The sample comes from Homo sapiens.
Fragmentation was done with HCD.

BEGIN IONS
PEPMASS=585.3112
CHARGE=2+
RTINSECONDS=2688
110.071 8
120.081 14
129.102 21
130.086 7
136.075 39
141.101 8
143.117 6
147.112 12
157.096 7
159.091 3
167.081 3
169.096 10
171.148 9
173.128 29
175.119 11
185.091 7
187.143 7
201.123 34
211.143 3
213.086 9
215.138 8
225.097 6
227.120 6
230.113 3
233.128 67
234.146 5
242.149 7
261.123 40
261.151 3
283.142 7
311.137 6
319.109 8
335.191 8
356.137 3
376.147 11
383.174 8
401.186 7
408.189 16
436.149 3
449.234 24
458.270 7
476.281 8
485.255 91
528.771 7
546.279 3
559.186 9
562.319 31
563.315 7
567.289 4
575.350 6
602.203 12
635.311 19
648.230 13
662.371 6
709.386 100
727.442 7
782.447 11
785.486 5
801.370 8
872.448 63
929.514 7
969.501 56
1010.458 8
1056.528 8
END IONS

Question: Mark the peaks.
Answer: y1 +K (147.11), y2 +S (234.15), y3 +T (335.19), y4 +N (449.23), y5 +I (562.32), y6 +F (709.39), y7 +Y (872.45), y8 +P (969.50), y8^2 (485.26), y9 +S (1056.53), y9^2 (528.77), b2 +IS (201.12), y1-H2O (129.10), y1-NH3 (130.09), a2 (173.13), internal-SP-CO (157.10), internal-SP-H2O (167.08), internal-SP (185.09), internal-PY-CO (233.13), internal-PY (261.12), internal-YF-CO (283.14), internal-YF (311.14), internal-PYF (408.19), immonium F (120.08), immonium Y (136.08)

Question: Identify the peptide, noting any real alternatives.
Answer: ISPYFINTSK
Confidence in the match: near certain, 99%

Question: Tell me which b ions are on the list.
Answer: b2.